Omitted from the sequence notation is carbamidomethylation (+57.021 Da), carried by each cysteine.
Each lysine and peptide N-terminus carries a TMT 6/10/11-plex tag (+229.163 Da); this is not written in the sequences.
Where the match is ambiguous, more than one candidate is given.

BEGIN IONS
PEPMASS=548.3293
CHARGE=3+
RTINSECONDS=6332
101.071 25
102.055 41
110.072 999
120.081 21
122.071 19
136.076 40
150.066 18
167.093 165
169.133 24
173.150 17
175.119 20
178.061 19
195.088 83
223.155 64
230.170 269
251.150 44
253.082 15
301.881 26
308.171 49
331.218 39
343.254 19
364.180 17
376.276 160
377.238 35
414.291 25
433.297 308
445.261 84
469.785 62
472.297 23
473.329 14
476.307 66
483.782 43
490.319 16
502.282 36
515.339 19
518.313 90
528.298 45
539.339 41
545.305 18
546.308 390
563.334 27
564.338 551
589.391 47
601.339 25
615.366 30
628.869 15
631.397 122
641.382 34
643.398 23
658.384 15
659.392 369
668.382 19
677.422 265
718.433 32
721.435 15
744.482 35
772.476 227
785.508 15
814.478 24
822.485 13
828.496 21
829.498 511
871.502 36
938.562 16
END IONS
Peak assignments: 110.072 immonium H | 167.093 int. GH-CO | 195.088 int. GH | 223.155 int. HL-CO | 230.170 whole tag | 251.150 int. HL | 308.171 int. LGH | 331.218 b1+ | 376.276 y1+ | 433.297 y2+ | 445.261 b2+ | 483.782 b7++ | 518.313 a3+ | 528.298 b3-H2O+ | 546.308 b3+ | 564.338 y3+ | 631.397 a4+ | 641.382 b4-H2O+ | 659.392 b4+ | 677.422 y4+ | 744.482 a5+ | 772.476 b5+ | 814.478 y5+ | 829.498 b6+ | 871.502 y6+
Call: TNTLLGHLMGK (99%)
Elemental formula: C67[13C]8H129N17[15N]2O19S
Theoretical neutral mass: 1641.9642 Da
Error: +1.1 ppm
Matched intensity: 83%
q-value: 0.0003
From protein: Laminin subunit alpha-5 (Lama5, Q61001)
Protein positions: 271-281
Precursor neutral mass: 1641.966 Da
Order taken from the database: none

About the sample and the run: organism=Mus musculus. Recorded for this sample: material: heart; mixed conditions: sexes and strains or genotypes in one TMT set; fraction: 3. Enzyme used for proteolysis: trypsin. Acquisition details: instrument Q Exactive HF, fragmentation HCD.